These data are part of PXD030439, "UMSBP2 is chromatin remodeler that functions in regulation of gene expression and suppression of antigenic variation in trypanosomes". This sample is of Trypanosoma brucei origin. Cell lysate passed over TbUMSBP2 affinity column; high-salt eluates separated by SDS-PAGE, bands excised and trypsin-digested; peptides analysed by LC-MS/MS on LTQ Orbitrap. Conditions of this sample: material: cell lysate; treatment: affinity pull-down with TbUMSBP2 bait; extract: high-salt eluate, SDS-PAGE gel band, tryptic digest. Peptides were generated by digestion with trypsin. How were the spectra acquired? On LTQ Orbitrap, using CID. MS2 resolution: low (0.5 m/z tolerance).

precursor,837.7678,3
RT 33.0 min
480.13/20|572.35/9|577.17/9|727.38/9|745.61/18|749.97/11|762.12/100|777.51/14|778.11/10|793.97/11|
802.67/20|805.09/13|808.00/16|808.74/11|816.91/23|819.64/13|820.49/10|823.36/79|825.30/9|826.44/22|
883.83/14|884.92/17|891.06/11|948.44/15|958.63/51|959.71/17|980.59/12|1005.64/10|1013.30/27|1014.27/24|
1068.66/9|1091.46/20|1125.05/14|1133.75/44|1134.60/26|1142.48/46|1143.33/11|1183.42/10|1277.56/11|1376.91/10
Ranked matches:
* VETGVMKPGDVVTFAPANVTTEVK, carrying a sodium ion in place of a proton (+21.982 Da) at an undetermined site - 0.90
Neutral mass: 2510.282 Da
Ions assigned:
y5	577.17
y9	958.63
y9(2+)	480.13
y12	1277.56
y13	1376.91
y18(2+)	948.44
y21(2+)	1091.46
y22(2+)	1142.48
y22(3+)	762.12
y23(3+)	805.09
b7	745.61
b15(2+)	777.51
b22(2+)	1133.75
b23(2+)	1183.42
b7-H2O	727.38
y9 iso1	959.71